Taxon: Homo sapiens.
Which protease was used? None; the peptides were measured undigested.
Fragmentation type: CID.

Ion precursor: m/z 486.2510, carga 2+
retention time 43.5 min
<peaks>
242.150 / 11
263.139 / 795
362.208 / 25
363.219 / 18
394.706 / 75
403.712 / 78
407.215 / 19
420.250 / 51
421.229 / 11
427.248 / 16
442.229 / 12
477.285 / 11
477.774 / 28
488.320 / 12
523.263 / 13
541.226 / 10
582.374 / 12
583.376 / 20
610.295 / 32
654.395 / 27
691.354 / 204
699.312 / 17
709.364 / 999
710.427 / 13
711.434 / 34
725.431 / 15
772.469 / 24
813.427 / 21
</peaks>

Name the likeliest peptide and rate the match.
SAAGHVSVPF 99%

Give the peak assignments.
709.364 = b8, 263.139 = y2, 691.354 = b8-H2O, 403.712 = b9 2+, 394.706 = b9-H2O 2+, 610.295 = b7, 362.208 = y3, 813.427 = y8, 407.215 = y8 2+, 523.263 = b6